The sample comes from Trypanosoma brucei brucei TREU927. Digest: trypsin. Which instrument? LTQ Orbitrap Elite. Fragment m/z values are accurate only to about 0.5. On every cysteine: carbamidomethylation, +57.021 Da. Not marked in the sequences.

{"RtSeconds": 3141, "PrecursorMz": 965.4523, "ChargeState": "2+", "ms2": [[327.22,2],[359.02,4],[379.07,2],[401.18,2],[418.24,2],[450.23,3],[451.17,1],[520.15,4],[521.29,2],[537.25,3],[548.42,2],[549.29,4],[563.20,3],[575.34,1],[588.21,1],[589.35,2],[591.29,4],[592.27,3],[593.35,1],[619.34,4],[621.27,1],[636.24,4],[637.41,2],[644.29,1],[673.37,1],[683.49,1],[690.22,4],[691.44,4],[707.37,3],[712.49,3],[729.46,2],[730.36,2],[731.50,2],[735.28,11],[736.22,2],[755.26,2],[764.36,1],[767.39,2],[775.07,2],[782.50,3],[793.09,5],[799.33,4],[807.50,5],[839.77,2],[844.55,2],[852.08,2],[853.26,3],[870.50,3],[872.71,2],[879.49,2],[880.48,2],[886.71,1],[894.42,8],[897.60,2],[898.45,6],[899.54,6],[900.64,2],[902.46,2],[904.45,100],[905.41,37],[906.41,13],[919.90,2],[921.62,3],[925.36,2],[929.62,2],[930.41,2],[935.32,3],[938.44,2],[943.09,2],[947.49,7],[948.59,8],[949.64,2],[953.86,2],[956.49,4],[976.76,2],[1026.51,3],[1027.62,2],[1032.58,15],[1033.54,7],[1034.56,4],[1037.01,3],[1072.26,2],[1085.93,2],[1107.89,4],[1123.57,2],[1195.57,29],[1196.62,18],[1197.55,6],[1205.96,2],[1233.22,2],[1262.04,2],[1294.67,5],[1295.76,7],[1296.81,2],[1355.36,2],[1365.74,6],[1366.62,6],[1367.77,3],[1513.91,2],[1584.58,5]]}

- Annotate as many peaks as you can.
  904.45 y_7+ | 905.41 y_7+ iso1 | 1195.57 y_9+ | 1196.62 y_9+ iso1 | 1032.58 y_8+ | 735.28 b_6+ | 1033.54 y_8+ iso1 | 1366.62 y_11+ iso1 | 1365.74 y_11+ | 898.45 b_7+ | 807.50 y_6+ | 1294.67 y_10+ | 636.24 b_5+ | 956.49 precursor-H2O++ | 1026.51 b_8+ | 563.20 y_4+ | 707.37 a_6+ | 537.25 a_4+ | 736.22 b_6+ iso1 | 1123.57 b_9+ | 637.41 b_5+ iso1 | 1027.62 b_8+ iso1

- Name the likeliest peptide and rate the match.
  WCAFAVYKPPFCPMR 99%

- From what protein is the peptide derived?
  Uncharacterized protein (Tb05.45E22.590, Q57Z20), residues 69 to 83.

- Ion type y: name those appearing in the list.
  y4, y6, y7, y8, y9, y10 and y11.